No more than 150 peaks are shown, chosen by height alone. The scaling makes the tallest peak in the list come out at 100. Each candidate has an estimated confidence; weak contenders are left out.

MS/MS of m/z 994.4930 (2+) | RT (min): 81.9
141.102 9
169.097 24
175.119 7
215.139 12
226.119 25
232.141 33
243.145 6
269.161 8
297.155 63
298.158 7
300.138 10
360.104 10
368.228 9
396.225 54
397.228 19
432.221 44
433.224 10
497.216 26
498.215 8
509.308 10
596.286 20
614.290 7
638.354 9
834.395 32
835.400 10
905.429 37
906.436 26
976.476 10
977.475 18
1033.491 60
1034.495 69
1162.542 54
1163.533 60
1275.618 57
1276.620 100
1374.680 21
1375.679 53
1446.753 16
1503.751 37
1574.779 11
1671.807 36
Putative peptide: VSMPAGAVLEGAASSIDAEGR
Assignment confidence: confident
PTMs: none | Formula: C82H138N24O31S | Calculated mass: 1986.9681 Da | Share of listed intensity explained: 62% | Bond coverage: 10 of 20 | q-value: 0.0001 | Residues the ladder does not order: V1-A7, S14-D17, A18-E19
Peak identities: 169.097 is b2-H2O, 175.119 is y1, 226.119 is int(PAG), 232.141 is y2, 297.155 is int(PAGA), 298.158 is int(PAGA) iso1, 300.138 is b3-H2O, 396.225 is int(PAGAV), 397.228 is int(PAGAV) iso1, 432.221 is y4, 433.224 is y4 iso1, 509.308 is int(PAGAVL), 596.286 is b7-H2O, 614.290 is b7, 834.395 is y8, 835.400 is y8 iso1, 905.429 is y9, 906.436 is y9 iso1, 976.476 is y10, 1033.491 is y11, 1034.495 is y11 iso1, 1162.542 is y12, 1275.618 is y13, 1374.680 is y14

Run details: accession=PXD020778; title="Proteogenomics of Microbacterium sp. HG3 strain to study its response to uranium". This one is from Microbacterium sp. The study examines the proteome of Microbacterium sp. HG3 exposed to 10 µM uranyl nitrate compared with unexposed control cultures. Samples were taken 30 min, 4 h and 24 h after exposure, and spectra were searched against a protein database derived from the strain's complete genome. Sample conditions: strain: HG3. Digested with trypsin. Analysis was carried out on Q Exactive HF.